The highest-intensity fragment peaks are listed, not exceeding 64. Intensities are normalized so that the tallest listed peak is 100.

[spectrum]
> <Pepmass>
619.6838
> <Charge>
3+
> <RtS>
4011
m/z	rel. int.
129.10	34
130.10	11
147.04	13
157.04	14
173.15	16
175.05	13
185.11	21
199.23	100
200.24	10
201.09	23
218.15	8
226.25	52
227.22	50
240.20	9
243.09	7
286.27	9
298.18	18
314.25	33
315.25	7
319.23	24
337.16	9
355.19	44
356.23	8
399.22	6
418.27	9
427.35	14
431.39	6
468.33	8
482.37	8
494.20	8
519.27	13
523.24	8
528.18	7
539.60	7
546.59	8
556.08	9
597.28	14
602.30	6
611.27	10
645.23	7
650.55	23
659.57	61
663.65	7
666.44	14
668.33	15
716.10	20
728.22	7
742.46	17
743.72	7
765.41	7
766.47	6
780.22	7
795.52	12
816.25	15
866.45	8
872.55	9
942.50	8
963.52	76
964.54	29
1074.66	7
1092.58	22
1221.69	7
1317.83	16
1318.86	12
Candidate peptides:
#1 LLAELPKEPAEFTVTAK | confident, 99%
Chemical formula: C86H141N19O26 | Calculated mass: 1856.0295 Da | Precursor mass error: +0.0 ppm | Explained intensity: 54% | Backbone bonds with an ion: 16 of 16 | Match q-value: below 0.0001
Annotated peaks: 129.10: y1-H2O | 147.04: y1 | 199.23: a2 | 218.15: y2 | 298.18: b3 | 319.23: y3 | 399.22: a4 | 418.27: y4 | 427.35: b4 | 482.37: y9 2+ | 519.27: y5 | 611.27: y11 2+ | 650.55: y12-H2O 2+ | 659.57: y12 2+ | 666.44: y6 | 716.10: y13 2+ | 765.41: b7 | 795.52: y7 | 816.25: y15 2+ | 866.45: y8 | 872.55: y16 2+ | 963.52: y9 | 964.54: y9 iso1 | 1074.66: y10-H2O | 1092.58: y10 | 1317.83: y12 | 1318.86: y12 iso1

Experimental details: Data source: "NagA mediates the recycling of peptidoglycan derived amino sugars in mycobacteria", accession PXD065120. The analysed material came from Mycolicibacterium smegmatis. Conditions of this sample: material: whole cells; medium: Middlebrook 7H9; time: mid-exponential phase (OD600 0.8); genotype: wild type. The protein sample was treated with trypsin for digestion. Recorded on Orbitrap Fusion. MS2 resolution: low (0.5 m/z tolerance).